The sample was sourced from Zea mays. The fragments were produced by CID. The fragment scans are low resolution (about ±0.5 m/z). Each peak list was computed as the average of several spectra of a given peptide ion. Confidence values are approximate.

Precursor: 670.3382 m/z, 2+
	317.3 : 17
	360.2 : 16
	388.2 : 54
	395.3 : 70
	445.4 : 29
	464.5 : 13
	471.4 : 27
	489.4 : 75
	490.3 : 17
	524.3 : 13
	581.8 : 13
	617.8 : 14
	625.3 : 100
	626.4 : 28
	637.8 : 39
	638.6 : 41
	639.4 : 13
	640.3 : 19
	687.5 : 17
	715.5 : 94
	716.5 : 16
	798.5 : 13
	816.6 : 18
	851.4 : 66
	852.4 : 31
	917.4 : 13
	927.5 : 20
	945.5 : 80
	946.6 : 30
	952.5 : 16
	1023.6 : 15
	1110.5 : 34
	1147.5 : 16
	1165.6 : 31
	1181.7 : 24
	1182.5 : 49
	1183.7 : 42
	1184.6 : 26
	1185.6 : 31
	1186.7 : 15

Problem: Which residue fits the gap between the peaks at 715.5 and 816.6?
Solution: The gap comes to 101.1. The residue that fits is threonine (T), residue mass 101.0.

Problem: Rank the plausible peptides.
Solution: {"[+229.1629]-SATPETEYGR": "confident, 99%"}

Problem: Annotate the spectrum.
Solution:
317.3: b1
360.2: a2
388.2: b2
395.3: y3
471.4: b3-H2O
489.4: b3
490.3: b3 iso1
524.3: y4
625.3: y5
626.4: y5 iso1
715.5: b5
716.5: b5 iso1
798.5: b6-H2O
816.6: b6
851.4: y7
852.4: y7 iso1
927.5: b7-H2O
945.5: b7
946.6: b7 iso1
952.5: y8
1023.6: y9
1165.6: b9

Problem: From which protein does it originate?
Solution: Phosphoenolpyruvate carboxylase 1 (PEP1, P04711), residues 744 to 753.

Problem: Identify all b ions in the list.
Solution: b1, b2, b3, b5, b6, b7 and b9.